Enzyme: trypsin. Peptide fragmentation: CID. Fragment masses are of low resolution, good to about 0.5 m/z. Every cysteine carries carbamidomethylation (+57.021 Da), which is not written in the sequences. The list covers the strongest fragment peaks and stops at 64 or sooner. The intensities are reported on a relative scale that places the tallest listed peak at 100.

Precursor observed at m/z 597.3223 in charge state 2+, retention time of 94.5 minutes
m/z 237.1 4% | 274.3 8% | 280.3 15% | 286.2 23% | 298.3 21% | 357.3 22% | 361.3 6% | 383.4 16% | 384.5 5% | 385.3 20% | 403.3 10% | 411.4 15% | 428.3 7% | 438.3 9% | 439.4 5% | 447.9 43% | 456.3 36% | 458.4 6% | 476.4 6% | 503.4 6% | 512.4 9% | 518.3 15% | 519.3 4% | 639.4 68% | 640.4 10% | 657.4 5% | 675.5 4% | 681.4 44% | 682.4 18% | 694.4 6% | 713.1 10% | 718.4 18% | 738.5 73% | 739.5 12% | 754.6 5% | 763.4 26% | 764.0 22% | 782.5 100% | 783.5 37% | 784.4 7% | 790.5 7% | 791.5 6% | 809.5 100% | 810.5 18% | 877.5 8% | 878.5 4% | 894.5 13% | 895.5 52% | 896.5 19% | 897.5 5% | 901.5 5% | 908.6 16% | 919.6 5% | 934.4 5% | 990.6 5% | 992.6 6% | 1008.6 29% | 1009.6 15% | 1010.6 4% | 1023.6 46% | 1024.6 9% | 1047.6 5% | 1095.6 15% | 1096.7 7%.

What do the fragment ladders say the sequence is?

For the precursor at m/z 597.3223 in charge state 2+, the neutral mass is 1192.630 Da.

The y ladder begins at 19.018 (water plus a proton) and is read from the C-terminus:
y? 361.3: +342.3 = tentatively R + W, order unknown
y? 476.4: +115.1 = D
y? 639.4: +163.0 = Y
y? 738.5: +99.1 = V
y? 809.5: +71.0 = A
y? 908.6: +99.1 = V
y? 1023.6: +115.0 = D
The last y ion falls 170.0 short of MH+, which corresponds to tentatively A + V, or G + L/I, order unknown

With a proton (1.007) as the starting point, the b ladder from the N-terminus reads:
b? 286.2: +285.2 = tentatively E + R, or V + W, order unknown
b? 385.3: +99.1 = V
b? 456.3: +71.0 = A
b? 718.4: +262.1 = tentatively D + F, or D + M(+15.99), or M + M, or V + Y, order unknown
b? 934.4: +216.0 = tentatively D + T, or E + S, order unknown
b? 1047.6: +113.2 = L/I
Last b ion to whole peptide (MH+, less water): 128.0 = K/Q

The complement of y 361.3 lies 101.1 from b 934.4: T

From these steps alone: <gap 170.0>DVAVYDTL(K/Q). Read L as L or I.

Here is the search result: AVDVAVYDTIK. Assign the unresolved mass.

Gap 170.0 -> AV (170.106)
The peptide's calculated mass is 1192.634 Da.

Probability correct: 99%
Assigned peaks: 286.2 [b_3]; 357.3 [a_4]; 361.3 [y_3]; 385.3 [b_4]; 428.3 [a_5]; 438.3 [b_5-H2O]; 456.3 [b_5]; 476.4 [y_4]; 512.4 [y_9++]; 639.4 [y_5]; 640.4 [y_5 isotope]; 718.4 [b_7]; 738.5 [y_6]; 739.5 [y_6 isotope]; 809.5 [y_7]; 810.5 [y_7 isotope]; 908.6 [y_8]; 934.4 [b_9]; 1023.6 [y_9]; 1024.6 [y_9 isotope]; 1047.6 [b_10]